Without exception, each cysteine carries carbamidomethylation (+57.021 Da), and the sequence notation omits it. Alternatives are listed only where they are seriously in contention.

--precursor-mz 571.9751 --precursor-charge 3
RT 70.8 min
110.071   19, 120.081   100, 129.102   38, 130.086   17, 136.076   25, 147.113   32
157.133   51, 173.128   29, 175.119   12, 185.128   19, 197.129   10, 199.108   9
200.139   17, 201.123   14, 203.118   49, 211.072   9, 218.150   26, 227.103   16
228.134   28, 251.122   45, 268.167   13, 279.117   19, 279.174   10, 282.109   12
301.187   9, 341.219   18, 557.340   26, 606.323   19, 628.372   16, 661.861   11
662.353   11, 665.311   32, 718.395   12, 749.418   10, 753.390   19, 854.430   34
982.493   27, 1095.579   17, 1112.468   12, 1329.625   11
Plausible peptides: {"FMINLLQTFSSERK": "90%"}
Formula: C77H124N20O22S | Share of listed intensity explained: 45% | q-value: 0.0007 | Source protein: Protein VAC14 homolog (Vac14, Q80WQ2) | Location: 530-543 | Organism: Mus musculus | Order taken from the database: F1-M2, N4-L5, S10-R13
Fragment matches: 147.113 y1+ | 606.323 y5+ | 753.390 y6+ | 854.430 y7+ | 982.493 y8+ | 1095.579 y9+ | 661.861 y11++ | 718.395 y12++ | 279.117 b2+ | 129.102 y1-H2O+ | 130.086 y1-NH3+ | 251.122 a2+ | 341.219 int(INL) | 120.081 imm F

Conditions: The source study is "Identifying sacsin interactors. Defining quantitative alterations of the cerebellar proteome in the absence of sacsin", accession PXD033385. The study covers Homo sapiens and Mus musculus. The study asks what sacsin, the protein lost in the neurodegenerative ataxia ARSACS, does in neurons. Endogenous sacsin was immunoprecipitated from SH-SY5Y cells differentiated into neurons, with SACS knockout cells as the negative control, to find its interactors. Label-free proteomics compared cerebella of 5-month-old Sacs knockout and wild-type mice (3 each, each injected twice). Recorded for this sample: strain: C57BL/6; material: cerebellum; genotype: wild type; extract: whole tissue lysate (8 M urea); method: Orbitrap Exploris 480. Enzyme: trypsin. The fragments were produced by HCD.